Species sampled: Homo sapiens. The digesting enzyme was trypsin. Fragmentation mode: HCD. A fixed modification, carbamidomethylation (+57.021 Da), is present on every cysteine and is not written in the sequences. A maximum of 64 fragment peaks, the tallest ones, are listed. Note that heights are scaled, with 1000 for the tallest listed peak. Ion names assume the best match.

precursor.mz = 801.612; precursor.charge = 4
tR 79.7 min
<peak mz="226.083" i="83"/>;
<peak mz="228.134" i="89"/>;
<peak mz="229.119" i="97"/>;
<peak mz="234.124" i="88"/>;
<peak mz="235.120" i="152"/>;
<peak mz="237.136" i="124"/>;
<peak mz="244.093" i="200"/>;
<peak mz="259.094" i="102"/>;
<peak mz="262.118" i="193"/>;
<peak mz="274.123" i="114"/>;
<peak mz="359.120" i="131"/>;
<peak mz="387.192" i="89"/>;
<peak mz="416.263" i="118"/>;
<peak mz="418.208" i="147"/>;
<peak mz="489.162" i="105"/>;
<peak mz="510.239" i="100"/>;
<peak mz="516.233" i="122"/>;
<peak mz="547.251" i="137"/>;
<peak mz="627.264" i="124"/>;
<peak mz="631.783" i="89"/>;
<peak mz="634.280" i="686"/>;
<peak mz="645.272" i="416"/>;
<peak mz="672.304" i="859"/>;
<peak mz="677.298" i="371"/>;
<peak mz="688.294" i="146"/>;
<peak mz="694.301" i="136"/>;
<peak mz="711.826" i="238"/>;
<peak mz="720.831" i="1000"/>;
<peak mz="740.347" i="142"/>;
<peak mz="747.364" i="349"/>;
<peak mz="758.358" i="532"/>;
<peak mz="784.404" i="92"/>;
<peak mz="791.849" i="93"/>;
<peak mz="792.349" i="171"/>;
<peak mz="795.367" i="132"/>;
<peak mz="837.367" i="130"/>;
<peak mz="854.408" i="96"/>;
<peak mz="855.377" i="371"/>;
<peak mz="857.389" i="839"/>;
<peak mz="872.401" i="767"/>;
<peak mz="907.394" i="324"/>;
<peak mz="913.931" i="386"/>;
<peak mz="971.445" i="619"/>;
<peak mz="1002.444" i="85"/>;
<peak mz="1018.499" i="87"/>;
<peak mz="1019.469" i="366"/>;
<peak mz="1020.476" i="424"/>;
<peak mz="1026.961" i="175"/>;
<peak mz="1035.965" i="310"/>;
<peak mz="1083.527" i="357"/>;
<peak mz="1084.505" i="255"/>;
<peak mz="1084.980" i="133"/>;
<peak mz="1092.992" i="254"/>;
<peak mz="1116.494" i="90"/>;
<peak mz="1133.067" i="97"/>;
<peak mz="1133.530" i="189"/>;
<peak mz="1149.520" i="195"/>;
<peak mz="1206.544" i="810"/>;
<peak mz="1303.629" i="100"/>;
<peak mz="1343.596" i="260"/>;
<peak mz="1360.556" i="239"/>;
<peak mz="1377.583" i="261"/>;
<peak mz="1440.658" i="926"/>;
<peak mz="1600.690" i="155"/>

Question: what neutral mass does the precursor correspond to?
3202.419 Da = 4 × (m/z − 1.00728).

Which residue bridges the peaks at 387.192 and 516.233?
The residue matching the gap of 129.041 is glutamate (E), residue mass 129.043.

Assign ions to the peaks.
y3 418.208, y4 547.251, y5 634.280, y6 747.364, y7 907.394, y8 1020.476, y9 1149.520, y10 1206.544, y11 1343.596, y11^2 672.304, y12 1440.658, y12^2 720.831, y13 1600.690, y14^2 857.389, y15^2 913.931, y16^2 971.445, y17^2 1035.965, y18^2 1092.992, b3 387.192, b4 516.233, b5 645.272, b6 758.358, b7 872.401, b8 1019.469, b8^2 510.239, b10^2 631.783, b11 1377.583, y12-18^2 711.826, y13-18^2 791.849, y17-18^2 1026.961, b5-18 627.264, b6-18 740.347, b7-17 855.377, b8-17 1002.444, b9-17 1116.494, b11-17 1360.556, internal NE-18 226.083, internal LN 228.134, internal DI 229.119, internal NF-28 234.124, internal PH 235.120, internal NE 244.093, internal EE 259.094, internal NF 262.118, internal LC 274.123, internal NED 359.120, internal PHGELC 694.301, y13-18^2 M+1 792.349

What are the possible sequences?
* KEEEELNFNEDILCPHGELCISENER - 99%

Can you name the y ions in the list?
y3, y4, y5, y6, y7, y8, y9, y10, y11, y12, y13, y14, y15, y16, y17 and y18.

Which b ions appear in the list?
b3, b4, b5, b6, b7, b8, b10 and b11.

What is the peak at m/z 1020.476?
m/z 1020.476 represents y8, namely the last 8 residues (LCISENER), charge 1+.